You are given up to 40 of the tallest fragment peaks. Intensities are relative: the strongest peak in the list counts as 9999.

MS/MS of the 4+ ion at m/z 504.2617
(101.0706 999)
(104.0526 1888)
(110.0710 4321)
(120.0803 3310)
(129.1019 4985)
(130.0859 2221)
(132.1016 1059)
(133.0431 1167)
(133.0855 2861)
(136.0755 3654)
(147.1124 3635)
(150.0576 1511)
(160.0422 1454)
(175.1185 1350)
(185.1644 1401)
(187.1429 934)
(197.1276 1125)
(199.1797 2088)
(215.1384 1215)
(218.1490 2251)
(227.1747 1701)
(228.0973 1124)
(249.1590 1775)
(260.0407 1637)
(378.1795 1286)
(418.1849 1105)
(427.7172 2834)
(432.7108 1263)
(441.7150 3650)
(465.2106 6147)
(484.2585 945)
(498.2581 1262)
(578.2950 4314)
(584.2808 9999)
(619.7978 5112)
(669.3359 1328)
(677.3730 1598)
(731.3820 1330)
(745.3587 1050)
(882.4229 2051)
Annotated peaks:
ion	m/z
imm. H	110.0710
y1-H2O	129.1019
y1-NH3	130.0859
imm. C(cam)	133.0431
y1	147.1124
y2	218.1490
y3	378.1795
b7-H2O++	432.7108
b7++	441.7150
y4	465.2106
b8++	498.2581
y5	578.2950
b10++	584.2808
b11++	619.7978
b12++	669.3359
b6	745.3587
b7	882.4229
Candidate: IC[Carbamidomethyl]RDLSHIGDAVVISC[Carbamidomethyl]AK
Probability correct: 0.99
Formula: C84H144N26O27S2 | Monoisotopic mass: 2013.0136 Da | Mass error: +2.0 ppm | Matched intensity: 59% | Precursor neutral mass: 2013.018 Da

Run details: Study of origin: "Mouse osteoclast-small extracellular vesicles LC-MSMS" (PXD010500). The biological source of the sample is Mus musculus. Experimental condition: strain: RAW264.7; material: small extracellular vesicles from maturing osteoclasts; treatment: RANKL 100 ng/mL and M-CSF 10 ng/mL; medium: alpha-MEM with 10% FBS; extract: 100,000 g pellet, tryptic digest. For digestion, trypsin was used. Acquired on Q Exactive.